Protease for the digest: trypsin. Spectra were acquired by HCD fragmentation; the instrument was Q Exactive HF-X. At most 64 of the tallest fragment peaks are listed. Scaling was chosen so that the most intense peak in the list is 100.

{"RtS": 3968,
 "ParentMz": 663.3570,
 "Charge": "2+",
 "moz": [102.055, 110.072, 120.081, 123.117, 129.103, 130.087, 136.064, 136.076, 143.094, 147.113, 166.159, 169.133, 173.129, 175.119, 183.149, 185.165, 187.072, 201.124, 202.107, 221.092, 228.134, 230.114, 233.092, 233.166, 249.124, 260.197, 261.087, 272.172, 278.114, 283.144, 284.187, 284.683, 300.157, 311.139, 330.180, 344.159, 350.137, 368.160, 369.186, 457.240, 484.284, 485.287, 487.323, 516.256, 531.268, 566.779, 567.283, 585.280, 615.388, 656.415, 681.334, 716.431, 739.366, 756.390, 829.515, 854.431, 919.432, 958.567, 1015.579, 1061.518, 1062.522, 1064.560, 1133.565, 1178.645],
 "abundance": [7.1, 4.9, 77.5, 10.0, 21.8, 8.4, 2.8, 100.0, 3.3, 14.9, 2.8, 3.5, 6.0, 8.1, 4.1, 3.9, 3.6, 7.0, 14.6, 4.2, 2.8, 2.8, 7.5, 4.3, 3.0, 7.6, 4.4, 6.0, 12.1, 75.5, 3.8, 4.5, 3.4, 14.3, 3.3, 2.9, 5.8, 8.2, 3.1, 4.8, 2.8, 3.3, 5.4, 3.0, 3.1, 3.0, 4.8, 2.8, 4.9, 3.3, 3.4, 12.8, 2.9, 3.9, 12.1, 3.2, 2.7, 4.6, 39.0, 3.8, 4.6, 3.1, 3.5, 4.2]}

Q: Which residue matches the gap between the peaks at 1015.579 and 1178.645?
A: Difference 163.066, in line with tyrosine (Y) (residue mass 163.063).

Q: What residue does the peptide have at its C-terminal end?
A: Lysine (K).

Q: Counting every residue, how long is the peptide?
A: Residue count: 11.

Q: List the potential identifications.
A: FYGELTQNILK
Certainty: high

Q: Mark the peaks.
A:
mz,ion
102.055,imm E
120.081,imm F
129.103,y1-18
130.087,y1-17
136.076,imm Y
147.113,y1
187.072,internal GE
221.092,internal YG
228.134,internal NI
230.114,internal TQ
260.197,y2
283.144,a2
300.157,internal GEL
311.139,b2
344.159,internal TQN
350.137,internal YGE
368.160,b3
457.240,internal LTQN
487.323,y4
615.388,y5
716.431,y6
829.515,y7
958.567,y8
1015.579,y9
1178.645,y10

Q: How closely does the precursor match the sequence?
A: The calculated value is m/z 663.3586, and the resulting error is -2.5 ppm.

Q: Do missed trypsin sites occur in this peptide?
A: None were missed.

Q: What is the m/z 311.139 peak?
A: The peak at m/z 311.139 comes from b2, that is, the first 2 residues (FY), charge 1+.

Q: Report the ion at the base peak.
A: Ion: imm Y. m/z: 136.076. Corresponds to the immonium ion of tyrosine.